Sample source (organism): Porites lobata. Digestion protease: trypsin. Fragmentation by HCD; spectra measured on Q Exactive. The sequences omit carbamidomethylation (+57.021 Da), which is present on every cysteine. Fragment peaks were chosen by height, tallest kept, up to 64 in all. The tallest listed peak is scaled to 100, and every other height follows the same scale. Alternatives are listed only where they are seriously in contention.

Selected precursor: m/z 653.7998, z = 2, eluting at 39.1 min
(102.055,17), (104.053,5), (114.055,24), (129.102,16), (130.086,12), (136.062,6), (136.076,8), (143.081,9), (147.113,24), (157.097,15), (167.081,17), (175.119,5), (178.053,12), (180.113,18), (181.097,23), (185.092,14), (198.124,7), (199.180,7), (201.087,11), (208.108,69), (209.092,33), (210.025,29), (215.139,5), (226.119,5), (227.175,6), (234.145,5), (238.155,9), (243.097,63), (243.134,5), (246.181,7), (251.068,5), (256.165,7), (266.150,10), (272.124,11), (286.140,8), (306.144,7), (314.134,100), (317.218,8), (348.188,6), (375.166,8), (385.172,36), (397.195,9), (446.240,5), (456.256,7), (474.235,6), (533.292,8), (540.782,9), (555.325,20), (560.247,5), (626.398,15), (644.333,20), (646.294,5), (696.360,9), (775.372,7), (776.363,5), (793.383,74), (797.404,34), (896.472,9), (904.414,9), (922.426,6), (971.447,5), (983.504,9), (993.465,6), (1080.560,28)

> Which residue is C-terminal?
Lysine (K)

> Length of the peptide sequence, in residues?
Its length is 13 residues.

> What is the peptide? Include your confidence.
(+42.01)-AEAAEPGSGFNSK
Estimated confidence: 99%
Lower-ranked matches: none

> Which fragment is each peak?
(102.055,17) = imm. E, (104.053,5) = unknown, (114.055,24) = b1, (129.102,16) = y1-H2O, (130.086,12) = y1-NH3, (136.062,6) = unknown, (136.076,8) = unknown, (143.081,9) = unknown, (147.113,24) = y1, (157.097,15) = unknown, (167.081,17) = unknown, (175.119,5) = unknown, (178.053,12) = unknown, (180.113,18) = unknown, (181.097,23) = unknown, (185.092,14) = unknown, (198.124,7) = unknown, (199.180,7) = unknown, (201.087,11) = unknown, (208.108,69) = unknown, (209.092,33) = unknown, (210.025,29) = unknown, (215.139,5) = unknown, (226.119,5) = unknown, (227.175,6) = unknown, (234.145,5) = y2, (238.155,9) = unknown, (243.097,63) = b2, (243.134,5) = unknown, (246.181,7) = unknown, (251.068,5) = unknown, (256.165,7) = unknown, (266.150,10) = unknown, (272.124,11) = internal EAA, (286.140,8) = a3, (306.144,7) = unknown, (314.134,100) = b3, (317.218,8) = unknown, (348.188,6) = y3, (375.166,8) = unknown, (385.172,36) = b4, (397.195,9) = y8²⁺, (446.240,5) = unknown, (456.256,7) = unknown, (474.235,6) = unknown, (533.292,8) = unknown, (540.782,9) = unknown, (555.325,20) = unknown, (560.247,5) = internal PGSGFN, (626.398,15) = unknown, (644.333,20) = unknown, (646.294,5) = unknown, (696.360,9) = unknown, (775.372,7) = y8-H2O, (776.363,5) = y8-NH3, (793.383,74) = y8, (797.404,34) = unknown, (896.472,9) = unknown, (904.414,9) = y9-H2O, (922.426,6) = y9, (971.447,5) = unknown, (983.504,9) = unknown, (993.465,6) = y10, (1080.560,28) = unknown

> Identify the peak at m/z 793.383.
At m/z 793.383: y8, corresponding to the last 8 residues (PGSGFNSK), charge 1+.